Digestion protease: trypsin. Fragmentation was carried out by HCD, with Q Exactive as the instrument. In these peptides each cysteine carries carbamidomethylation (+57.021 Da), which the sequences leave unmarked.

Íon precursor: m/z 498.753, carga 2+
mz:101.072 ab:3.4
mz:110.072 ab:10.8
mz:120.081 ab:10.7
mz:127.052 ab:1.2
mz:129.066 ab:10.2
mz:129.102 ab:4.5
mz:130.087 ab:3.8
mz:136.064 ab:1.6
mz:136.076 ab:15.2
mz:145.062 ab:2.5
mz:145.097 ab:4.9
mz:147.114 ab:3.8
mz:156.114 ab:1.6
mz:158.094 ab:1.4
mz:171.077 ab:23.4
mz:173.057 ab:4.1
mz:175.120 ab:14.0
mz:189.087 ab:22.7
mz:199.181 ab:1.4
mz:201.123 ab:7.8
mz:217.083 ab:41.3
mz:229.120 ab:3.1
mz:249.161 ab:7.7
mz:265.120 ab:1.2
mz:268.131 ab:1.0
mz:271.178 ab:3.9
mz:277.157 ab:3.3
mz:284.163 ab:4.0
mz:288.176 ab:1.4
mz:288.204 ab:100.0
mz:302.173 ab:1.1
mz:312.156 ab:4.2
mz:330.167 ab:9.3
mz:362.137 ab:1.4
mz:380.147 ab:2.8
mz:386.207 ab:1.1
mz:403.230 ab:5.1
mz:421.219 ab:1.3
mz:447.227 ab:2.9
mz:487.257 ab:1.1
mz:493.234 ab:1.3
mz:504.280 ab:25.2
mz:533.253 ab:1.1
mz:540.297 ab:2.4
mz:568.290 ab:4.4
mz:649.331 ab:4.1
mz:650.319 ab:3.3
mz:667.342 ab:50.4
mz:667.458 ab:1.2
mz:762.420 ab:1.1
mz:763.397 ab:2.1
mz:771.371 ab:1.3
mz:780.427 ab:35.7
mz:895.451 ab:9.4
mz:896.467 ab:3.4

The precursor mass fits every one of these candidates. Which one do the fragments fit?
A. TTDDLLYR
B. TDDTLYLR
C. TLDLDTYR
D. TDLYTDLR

Which one? D, TDLYTDLR.

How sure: very high
Peak identities: 136.08: Imm-Y | 158.09: y1-NH3 | 175.12: y1 | 189.09: a2 | 201.12: int. DL-CO | 217.08: b2 | 229.12: int. DL | 249.16: int. LY-CO | 265.12: int. YT | 271.18: y2-NH3 | 277.16: int. LY | 288.20: y2 | 302.17: a3 | 312.16: b3-H2O | 330.17: b3 | 362.14: int. YTD-H2O | 380.15: int. YTD | 386.21: y3-NH3 | 403.23: y3 | 487.26: y4-NH3 | 493.23: b4 | 504.28: y4 | 649.33: y5-H2O | 650.32: y5-NH3 | 667.34: y5 | 762.42: y6-H2O | 763.40: y6-NH3 | 780.43: y6 | 895.45: y7